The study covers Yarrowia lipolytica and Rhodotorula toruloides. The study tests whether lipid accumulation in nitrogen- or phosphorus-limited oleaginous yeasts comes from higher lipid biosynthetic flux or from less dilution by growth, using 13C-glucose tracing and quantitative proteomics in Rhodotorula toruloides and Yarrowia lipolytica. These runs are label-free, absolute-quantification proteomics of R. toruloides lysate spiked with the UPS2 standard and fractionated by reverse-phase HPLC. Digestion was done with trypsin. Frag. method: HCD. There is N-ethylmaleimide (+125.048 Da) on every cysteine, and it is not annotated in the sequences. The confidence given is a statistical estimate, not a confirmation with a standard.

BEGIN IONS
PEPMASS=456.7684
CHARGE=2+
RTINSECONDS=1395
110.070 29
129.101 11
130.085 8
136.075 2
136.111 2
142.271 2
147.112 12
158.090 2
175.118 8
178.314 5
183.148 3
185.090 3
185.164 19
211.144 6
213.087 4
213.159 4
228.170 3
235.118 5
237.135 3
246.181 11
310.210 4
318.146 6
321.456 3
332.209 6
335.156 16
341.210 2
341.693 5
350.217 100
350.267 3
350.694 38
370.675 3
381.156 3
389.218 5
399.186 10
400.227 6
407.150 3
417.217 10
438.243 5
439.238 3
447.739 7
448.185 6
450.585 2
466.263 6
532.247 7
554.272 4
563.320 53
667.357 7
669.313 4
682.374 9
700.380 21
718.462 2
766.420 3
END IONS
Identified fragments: y1 +K = 147.112, y2 +V = 246.181, y4 +GY = 466.263, y5 +P = 563.320, y6 +H = 700.380, y6(2+) = 350.694, y7(2+) +V = 400.227, b2 +LV = 213.159, b3 +H = 350.217, b6 +PGY = 667.357, b7 +V = 766.420, y1-H2O = 129.101, y1-NH3 = 130.085, y2-H2O = 228.170, b3-H2O = 332.209, a2 = 185.164, internal HP = 235.118, internal VH = 237.135, internal PGY = 318.146, immonium H = 110.070, immonium Y = 136.075
Leading candidate: LVHPGYVK
Probability: 0.99
Molecular formula: C44H69N11O10
Share of listed intensity explained: 70%
Bond coverage: 6 of 7
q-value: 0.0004
Observed mass: 911.522 Da
Stretches of unproven order: G5-Y6